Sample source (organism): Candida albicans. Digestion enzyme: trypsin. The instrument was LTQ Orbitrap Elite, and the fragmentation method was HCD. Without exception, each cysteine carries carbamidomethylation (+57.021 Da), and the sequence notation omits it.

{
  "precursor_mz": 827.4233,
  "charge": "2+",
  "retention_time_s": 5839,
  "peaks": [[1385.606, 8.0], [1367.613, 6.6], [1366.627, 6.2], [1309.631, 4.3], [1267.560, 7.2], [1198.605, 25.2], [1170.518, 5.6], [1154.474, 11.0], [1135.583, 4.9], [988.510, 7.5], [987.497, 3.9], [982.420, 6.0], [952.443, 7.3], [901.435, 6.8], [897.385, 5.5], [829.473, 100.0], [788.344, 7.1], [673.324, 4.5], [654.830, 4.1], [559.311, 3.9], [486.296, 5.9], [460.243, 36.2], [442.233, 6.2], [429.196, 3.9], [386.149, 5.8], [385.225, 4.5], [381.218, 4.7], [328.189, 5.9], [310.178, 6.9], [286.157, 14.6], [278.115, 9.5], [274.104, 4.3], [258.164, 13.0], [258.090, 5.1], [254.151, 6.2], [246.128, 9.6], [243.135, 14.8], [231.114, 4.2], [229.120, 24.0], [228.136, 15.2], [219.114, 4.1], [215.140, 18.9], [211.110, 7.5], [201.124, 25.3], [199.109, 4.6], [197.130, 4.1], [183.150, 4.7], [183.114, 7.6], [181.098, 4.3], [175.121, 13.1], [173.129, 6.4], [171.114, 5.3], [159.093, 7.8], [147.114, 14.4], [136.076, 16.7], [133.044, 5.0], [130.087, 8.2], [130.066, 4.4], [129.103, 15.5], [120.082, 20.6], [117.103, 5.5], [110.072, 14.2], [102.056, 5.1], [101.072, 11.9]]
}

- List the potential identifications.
  1) EVVQPTVIDYESFK [99%]

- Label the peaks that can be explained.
  y1 = 147.114 | y3 = 381.218 | y5 = 673.324 | y6 = 788.344 | y7 = 901.435 | y10 = 1198.605 | b2 = 229.120 | b3 = 328.189 | y1-H2O = 129.103 | y1-NH3 = 130.087 | y11-NH3 = 1309.631 | y11-H2O(2+) = 654.830 | b2-H2O = 211.110 | b3-H2O = 310.178 | a1 = 102.056 | a2 = 201.124 | imm(Q) = 101.072 | imm(F) = 120.082 | imm(Y) = 136.076

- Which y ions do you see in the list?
  y1, y3, y5, y6, y7 and y10.

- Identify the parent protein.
  Methylenetetrahydrofolate reductase (NAD(P)H) (CAALFM_C210460CA, Q5A5S8), residues 570 to 583.

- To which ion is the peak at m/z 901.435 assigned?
  m/z 901.435 is labelled y7, which refers to the last 7 residues (IDYESFK), charge 1+.